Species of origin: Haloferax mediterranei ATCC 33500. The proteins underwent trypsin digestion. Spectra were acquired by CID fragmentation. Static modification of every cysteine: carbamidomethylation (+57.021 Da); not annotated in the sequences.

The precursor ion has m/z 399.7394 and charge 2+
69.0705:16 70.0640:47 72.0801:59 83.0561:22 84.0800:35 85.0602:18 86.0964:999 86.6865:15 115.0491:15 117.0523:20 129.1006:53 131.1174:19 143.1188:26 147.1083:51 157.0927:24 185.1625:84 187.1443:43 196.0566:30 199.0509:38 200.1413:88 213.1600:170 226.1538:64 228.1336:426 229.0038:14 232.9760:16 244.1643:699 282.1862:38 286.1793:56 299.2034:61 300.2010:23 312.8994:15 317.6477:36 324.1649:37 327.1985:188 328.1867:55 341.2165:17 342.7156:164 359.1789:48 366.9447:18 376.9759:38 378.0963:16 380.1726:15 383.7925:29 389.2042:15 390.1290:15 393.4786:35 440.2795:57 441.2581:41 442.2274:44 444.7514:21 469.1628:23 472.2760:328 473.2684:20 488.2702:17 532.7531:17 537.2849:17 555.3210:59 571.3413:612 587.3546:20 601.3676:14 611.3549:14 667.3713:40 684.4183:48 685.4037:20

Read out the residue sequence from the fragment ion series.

The neutral mass calculated from the precursor m/z 399.7394 and charge 2+ is 797.464 Da.

For the y series, read from the C-terminus and start from water plus a proton (19.018):
y2 244.1643: +225.1465 = possibly K + P (order not shown)
y4 472.2760: +228.1117 = possibly D + L/I, or E + V, or M + P (order not shown)
y5 571.3413: +99.0653 = V
y6 684.4183: +113.0770 = L/I
From the last y ion to the whole peptide (MH+): 114.05 = a gap consistent with N, or G + G

The b series goes from the N-terminus, and its starting value is a proton (1.007):
b? 115.0491: +114.0418 = a gap consistent with N, or G + G
b? 228.1336: +113.0845 = L/I
b? 327.1985: +99.0649 = V
b? 440.2795: +113.0810 = L/I
b? 555.3210: +115.0415 = D
What remains between the final b ion and the whole peptide (MH+, less water)? 225.14 = possibly K + P (order not shown)

That gives <114.0418>LVLD<225.1465>; these steps do not settle the rest. L stands for leucine or isoleucine, which have the same mass.

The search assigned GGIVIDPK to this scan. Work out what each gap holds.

114.0418 Da is GG, whose residues add up to 114.043.
225.1465 Da is PK, whose residues add up to 225.148.
Total: 797.465 Da calculated, 797.464 Da from the precursor.

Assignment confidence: very likely, 95%
Assigned peaks:
- 70.06: immonium P
- 72.08: immonium V
- 84.08: immonium K-NH3
- 86.10: immonium L/I
- 115.05: b2
- 129.10: y1-H2O
- 185.16: int IV-CO
- 200.14: a3
- 213.16: int IV
- 226.15: y2-H2O
- 228.13: b3
- 244.16: y2
- 286.18: y5^2+
- 299.20: a4
- 327.20: b4
- 328.19: int VID
- 342.72: y6^2+
- 440.28: b5
- 472.28: y4
- 555.32: b6
- 571.34: y5
- 684.42: y6